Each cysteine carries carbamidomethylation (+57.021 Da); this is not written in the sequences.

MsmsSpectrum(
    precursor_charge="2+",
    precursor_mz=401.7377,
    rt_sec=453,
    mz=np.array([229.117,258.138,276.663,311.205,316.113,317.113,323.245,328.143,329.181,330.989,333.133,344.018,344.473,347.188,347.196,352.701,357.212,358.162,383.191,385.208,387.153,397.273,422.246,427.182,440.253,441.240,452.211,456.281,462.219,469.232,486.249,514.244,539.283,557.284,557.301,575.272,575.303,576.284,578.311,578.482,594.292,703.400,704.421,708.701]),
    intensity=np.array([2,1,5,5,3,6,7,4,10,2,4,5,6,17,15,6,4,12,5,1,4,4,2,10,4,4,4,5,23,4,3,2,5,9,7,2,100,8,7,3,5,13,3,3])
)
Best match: VKLDEAK [0.95]
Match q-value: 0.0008
Protein: Starch-binding associating with outer membrane (SAMN05444388_103165, A0A1M5KPU8)
Species: Flavobacterium johnsoniae
Measured neutral mass: 801.461 Da
Explained peaks: int(LD) = 229.12, int(DEA) = 316.11, b3-H2O = 323.25, y3-H2O = 329.18, y3 = 347.20, int(KLD) = 357.21, int(LDE) = 358.16, b4 = 456.28, y4 = 462.22, y5 = 575.30, y6 = 703.40

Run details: The analysed material came from Flavobacterium johnsoniae. Sample conditions: medium: CYE medium. The proteins were cleaved with trypsin. Spectra were acquired on timsTOF Pro.